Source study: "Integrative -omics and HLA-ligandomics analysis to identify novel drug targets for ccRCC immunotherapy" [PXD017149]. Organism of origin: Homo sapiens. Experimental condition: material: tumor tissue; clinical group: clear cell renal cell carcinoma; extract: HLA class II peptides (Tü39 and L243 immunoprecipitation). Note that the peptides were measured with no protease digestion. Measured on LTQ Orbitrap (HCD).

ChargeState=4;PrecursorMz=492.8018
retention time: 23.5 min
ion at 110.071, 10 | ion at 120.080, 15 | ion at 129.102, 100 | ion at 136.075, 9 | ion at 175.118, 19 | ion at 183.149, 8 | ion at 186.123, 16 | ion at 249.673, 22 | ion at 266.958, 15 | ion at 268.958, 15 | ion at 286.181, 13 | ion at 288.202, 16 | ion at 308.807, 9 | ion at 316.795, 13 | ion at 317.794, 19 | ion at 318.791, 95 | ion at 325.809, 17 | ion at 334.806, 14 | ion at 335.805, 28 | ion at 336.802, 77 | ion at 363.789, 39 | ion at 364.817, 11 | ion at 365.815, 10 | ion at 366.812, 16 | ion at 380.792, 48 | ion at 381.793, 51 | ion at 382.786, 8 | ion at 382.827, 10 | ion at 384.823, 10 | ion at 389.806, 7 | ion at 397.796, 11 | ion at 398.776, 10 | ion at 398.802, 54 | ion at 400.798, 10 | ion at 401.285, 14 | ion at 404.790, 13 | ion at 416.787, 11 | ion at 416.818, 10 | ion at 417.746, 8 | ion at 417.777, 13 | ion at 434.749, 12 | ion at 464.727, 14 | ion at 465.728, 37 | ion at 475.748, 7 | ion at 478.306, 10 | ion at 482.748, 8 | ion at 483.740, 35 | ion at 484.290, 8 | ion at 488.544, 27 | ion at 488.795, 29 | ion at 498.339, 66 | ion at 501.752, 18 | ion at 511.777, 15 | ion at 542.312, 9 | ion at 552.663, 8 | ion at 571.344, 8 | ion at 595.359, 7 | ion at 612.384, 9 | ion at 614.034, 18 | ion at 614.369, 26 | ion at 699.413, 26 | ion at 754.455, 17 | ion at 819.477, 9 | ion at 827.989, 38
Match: KGKFAIRPDKKSNPIIR
Estimated confidence: near certain, 99%
Modified residues: none
Molecular formula: C89H154N28O22
Calculated mass: 1967.1792 Da
Error: -0.6 ppm
Intensity explained: 29%
Backbone bonds with an ion: 12 of 16
From protein: NADH-cytochrome b5 reductase 3 (CYB5R3, P00387)
Species: Homo sapiens
Measured neutral mass: 1967.178 Da
Stretches of unproven order: A5-D9
Annotated peaks: [(120.080, "imm. F"), (175.118, "y1"), (186.123, "b2"), (249.673, "y4^2"), (288.202, "y2"), (401.285, "y3"), (478.306, "y8^2"), (488.544, "precursor-NH3^4"), (488.795, "precursor-NH3^4 iso1"), (498.339, "y4"), (571.344, "b10^2"), (595.359, "y5-NH3"), (612.384, "y5"), (614.034, "y16^3"), (614.369, "y16^3 iso1"), (699.413, "y6"), (754.455, "y13^2"), (819.477, "y14-NH3^2"), (827.989, "y14^2")]